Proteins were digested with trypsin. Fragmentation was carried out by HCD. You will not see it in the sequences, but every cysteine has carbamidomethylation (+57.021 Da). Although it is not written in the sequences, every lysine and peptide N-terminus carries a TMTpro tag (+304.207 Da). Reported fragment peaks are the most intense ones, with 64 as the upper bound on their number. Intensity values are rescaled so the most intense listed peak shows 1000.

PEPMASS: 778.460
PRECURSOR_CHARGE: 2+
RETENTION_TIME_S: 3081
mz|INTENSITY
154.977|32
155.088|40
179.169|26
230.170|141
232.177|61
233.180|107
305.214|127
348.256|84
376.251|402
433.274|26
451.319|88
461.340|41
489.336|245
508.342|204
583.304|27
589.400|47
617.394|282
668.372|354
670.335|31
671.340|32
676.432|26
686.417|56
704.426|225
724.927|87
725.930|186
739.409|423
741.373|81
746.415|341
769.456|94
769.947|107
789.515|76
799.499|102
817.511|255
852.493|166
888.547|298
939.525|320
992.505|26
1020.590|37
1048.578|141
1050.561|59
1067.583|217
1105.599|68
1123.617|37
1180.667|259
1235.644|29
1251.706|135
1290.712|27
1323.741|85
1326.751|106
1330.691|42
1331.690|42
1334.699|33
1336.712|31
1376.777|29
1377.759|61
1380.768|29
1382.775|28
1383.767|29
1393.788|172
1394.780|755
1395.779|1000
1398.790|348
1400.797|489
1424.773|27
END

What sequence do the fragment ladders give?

Precursor at m/z 778.460 and 2+, hence neutral mass 1554.905 Da.

Start at 19.018 (water plus a proton) and follow the y series from the C-terminus:
y1 451.319: +432.301 = K(+304.21)
y2 508.342: +57.023 = G
y3 668.372: +160.030 = C(+57.02)
y4 739.409: +71.037 = A
y5 852.493: +113.084 = L/I
y6 939.525: +87.032 = S
y7 1067.583: +128.058 = Q
y8 1180.667: +113.084 = L/I
Last y ion to whole peptide (MH+): 375.25 = A with the terminal +304.21

b ladder, read from the N-terminal end, beginning with a proton (1.007):
b1 376.251: +375.244 = A with the terminal +304.21
b2 489.336: +113.085 = L/I
b3 617.394: +128.058 = Q
b4 704.426: +87.032 = S
b5 817.511: +113.085 = L/I
b6 888.547: +71.036 = A
b7 1048.578: +160.031 = C(+57.02)
b8 1105.599: +57.021 = G
Beyond the last b ion, up to the whole peptide (MH+, less water): 432.30 = K(+304.21)

The peptide in the match is ALQSLACGK, at 1554.905 Da by calculation. The masses do not tell L from I, so that choice is not read from the ladders.

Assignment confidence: 99%
Identified fragments:
y4 739.409
b1 376.251
y3 668.372
y6 939.525
b6 888.547
b3 617.394
y8 1180.667
b5 817.511
b2 489.336
b4 704.426
y7 1067.583
y2 508.342
y5 852.493
b7 1048.578
intact tag 305.214
precursor-NH3++ 769.947
b5-H2O 799.499
precursor-H2O++ 769.456
y1 451.319
a1 348.256
a5 789.515
b8 1105.599
y7-NH3 1050.561
b4-H2O 686.417
a3 589.400
a2 461.340
a7 1020.590
a4 676.432